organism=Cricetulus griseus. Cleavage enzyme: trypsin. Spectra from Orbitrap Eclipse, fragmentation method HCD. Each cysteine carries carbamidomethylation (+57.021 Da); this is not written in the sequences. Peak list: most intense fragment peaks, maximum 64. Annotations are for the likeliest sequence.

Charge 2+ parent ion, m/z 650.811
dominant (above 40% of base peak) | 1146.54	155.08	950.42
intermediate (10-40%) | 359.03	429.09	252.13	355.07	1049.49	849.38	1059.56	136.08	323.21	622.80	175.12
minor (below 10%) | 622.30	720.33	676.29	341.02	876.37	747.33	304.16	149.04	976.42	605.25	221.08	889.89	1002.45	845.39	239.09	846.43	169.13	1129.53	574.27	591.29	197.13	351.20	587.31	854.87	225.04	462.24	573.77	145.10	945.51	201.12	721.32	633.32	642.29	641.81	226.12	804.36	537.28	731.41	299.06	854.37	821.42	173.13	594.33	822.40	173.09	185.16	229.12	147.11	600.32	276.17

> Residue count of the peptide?
Residue count: 11.

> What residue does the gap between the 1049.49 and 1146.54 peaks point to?
The two peaks differ by 97.05; this matches proline (P), residue mass 97.05.

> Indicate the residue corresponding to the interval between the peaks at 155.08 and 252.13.
They sit 97.05 apart, and that matches proline (P) (residue mass 97.05).

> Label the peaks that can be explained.
175.12 [y1], 276.17 [y2], 462.24 [y3], 591.29 [y4], 720.33 [y5], 849.38 [y6], 950.42 [y7], 1049.49 [y8], 1146.54 [y9], 573.77 [y9 2+], 622.30 [y10 2+], 155.08 [b2], 252.13 [b3], 351.20 [b4], 323.21 [a4], 641.81 [parent-H2O 2+], 642.29 [parent-NH3 2+], 169.13 [int. PV-CO], 173.13 [int. VT-CO], 197.13 [int. PV], 201.12 [int. VT], 574.27 [y9 2+ isotope], 622.80 [y10 2+ isotope]

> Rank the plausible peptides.
GPPVTEEEWTR [99%]

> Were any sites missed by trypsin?
Count: 0.

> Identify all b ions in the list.
b2, b3 and b4.

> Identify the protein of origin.
TBC1 domain family member 17 (I79_019298, G3I717), residues 279 to 289; it is shared, with other genes numbering 2.